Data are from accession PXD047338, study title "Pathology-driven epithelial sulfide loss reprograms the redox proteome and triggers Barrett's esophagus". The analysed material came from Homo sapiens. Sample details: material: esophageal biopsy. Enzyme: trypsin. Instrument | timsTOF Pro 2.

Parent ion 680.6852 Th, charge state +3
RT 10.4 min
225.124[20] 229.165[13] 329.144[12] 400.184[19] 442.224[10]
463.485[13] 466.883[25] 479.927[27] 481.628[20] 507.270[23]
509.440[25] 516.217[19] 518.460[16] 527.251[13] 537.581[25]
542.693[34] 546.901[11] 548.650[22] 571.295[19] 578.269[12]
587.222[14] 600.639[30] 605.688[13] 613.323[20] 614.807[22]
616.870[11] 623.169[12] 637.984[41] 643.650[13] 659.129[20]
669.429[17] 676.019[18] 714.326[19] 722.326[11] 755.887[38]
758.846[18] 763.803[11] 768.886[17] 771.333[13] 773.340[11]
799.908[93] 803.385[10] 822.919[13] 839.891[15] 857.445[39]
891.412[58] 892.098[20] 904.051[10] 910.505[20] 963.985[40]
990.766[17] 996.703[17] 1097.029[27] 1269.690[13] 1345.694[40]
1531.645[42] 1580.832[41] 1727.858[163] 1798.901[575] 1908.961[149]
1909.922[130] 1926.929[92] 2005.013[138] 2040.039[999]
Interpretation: LQAEAEEQKRPAEEQKR
Confidence: strong
Next best: nothing close
Formula: C84H142N28O31
Share of listed intensity explained: 70%
Backbone bonds with an ion: 7 of 16
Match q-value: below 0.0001
Taxon: Homo sapiens
Annotated peaks: 857.445 -> y7; 507.270 -> y8^2+; 1269.690 -> y10; 799.908 -> y13^2+; 1727.858 -> y14; 1798.901 -> y15; 1926.929 -> y16; 963.985 -> y16^2+; 442.224 -> b4; 771.333 -> b7; 755.887 -> y12-17^2+; 1580.832 -> y13-18; 1908.961 -> y16-18; 1909.922 -> y16-17; 225.124 -> b2-17; 2040.039 -> precursor; 329.144 -> QAE internal